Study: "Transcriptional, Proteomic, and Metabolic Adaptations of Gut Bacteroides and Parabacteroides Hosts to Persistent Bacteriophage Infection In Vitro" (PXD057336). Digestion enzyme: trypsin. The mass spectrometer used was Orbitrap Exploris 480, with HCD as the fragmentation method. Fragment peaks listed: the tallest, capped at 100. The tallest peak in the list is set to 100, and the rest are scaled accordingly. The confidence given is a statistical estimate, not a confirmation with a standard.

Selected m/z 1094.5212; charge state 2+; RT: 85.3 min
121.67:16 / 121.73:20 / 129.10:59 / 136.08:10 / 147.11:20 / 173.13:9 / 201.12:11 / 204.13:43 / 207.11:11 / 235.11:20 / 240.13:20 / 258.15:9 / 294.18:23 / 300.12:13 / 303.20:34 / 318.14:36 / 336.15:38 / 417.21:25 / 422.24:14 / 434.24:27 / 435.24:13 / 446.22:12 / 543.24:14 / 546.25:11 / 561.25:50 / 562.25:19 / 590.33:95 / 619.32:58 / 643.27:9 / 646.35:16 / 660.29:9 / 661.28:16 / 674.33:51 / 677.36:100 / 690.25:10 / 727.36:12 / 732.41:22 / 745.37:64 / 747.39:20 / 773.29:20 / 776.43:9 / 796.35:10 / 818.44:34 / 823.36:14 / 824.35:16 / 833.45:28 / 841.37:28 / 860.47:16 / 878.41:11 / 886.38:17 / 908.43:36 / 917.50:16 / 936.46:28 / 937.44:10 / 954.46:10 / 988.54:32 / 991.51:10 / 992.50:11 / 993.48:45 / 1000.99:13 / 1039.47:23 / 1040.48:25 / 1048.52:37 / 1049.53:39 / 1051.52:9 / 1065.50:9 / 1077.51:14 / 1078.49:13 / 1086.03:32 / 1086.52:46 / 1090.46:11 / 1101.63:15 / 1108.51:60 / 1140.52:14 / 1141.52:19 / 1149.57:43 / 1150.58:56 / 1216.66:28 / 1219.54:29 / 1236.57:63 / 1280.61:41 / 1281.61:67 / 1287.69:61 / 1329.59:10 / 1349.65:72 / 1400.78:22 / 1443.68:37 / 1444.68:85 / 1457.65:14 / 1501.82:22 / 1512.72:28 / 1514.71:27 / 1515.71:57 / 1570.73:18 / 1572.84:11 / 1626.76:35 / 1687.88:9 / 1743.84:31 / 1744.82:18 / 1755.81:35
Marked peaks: 147.11: y1 | 204.13: y2 | 303.20: y3 | 434.24: y4 | 619.32: y6 | 732.41: y7 | 860.47: y8 | 991.51: y9 | 1048.52: y10 | 1149.57: y11 | 1280.61: y12 | 1443.68: y13 | 1514.71: y14 | 446.22: b4 | 561.25: b5 | 674.33: b6 | 745.37: b7 | 908.43: b8 | 1039.47: b9 | 1140.52: b10 | 1626.76: b15 | 129.10: y1-18 | 417.21: y4-17 | 300.12: b3-18 | 543.24: b5-18 | 727.36: b7-18 | 562.25: b10-17(2+) | 136.08: immonium Y | 992.50: y9 isotope | 1040.48: b9 isotope | 1049.53: y10 isotope | 1141.52: b10 isotope | 1150.58: y11 isotope
Top hit: TSEKDLAYMTGMQIGQMVGK (99%)
Mods: none | Formula: C92H154N24O31S3 | Bond coverage: 16 of 19 | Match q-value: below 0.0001
Further peaks fit a co-eluting peptide: AYTVENYLQDC[Carbamidomethyl]GVSPAQFK, charge 2, m/z 1095.51; its peaks: 235.11: b2 | 294.18: y2 | 336.15: b3 | 422.24: y3 | 590.33: y5 | 677.36: y6 | 776.43: y7 | 833.45: y8 | 841.37: b7 | 954.46: b8 | 993.48: y9 | 1108.51: y10 | 1236.57: y11 | 1349.65: y12 | 1512.72: y13